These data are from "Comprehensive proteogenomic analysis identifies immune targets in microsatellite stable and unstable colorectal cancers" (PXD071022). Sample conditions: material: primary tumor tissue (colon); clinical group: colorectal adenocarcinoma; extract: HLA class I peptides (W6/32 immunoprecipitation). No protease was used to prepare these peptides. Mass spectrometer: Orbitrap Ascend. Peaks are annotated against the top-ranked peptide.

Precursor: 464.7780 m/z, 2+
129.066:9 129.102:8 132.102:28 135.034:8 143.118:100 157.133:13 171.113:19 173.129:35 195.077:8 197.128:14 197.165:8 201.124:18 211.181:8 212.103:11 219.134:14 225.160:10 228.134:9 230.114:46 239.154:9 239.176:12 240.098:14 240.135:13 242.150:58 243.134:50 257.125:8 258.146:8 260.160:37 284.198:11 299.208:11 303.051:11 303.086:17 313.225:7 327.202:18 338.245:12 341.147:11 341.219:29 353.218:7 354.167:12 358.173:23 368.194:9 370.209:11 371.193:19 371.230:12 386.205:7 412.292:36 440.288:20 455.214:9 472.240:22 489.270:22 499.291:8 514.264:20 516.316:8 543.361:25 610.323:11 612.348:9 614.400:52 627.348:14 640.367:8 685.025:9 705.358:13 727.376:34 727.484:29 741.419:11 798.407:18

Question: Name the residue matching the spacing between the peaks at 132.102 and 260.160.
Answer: The gap comes to 128.058. The residue that fits is glutamine (Q), residue mass 128.059.

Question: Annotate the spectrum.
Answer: [(132.102, "y1 +L"), (260.160, "y2 +Q"), (489.270, "y4 +TQ"), (171.113, "b2 +GL"), (284.198, "b3 +L"), (341.219, "b4 +G"), (440.288, "b5 +V"), (242.150, "y2-18"), (243.134, "y2-17"), (370.209, "y3-18"), (371.193, "y3-17"), (472.240, "y4-17"), (627.348, "y6-18"), (741.419, "y7-17"), (143.118, "a2"), (313.225, "a4"), (412.292, "a5"), (240.135, "internal-GVT-18"), (258.146, "internal-GVT"), (358.173, "internal-TQQ"), (371.230, "internal-LGVT"), (386.205, "internal-GVTQ")]

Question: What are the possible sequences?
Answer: GLLGVTQQL
Reliability: 99%

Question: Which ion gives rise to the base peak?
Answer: m/z 143.118 is due to a2, that is, the first 2 residues (GL), charge 1+, minus CO.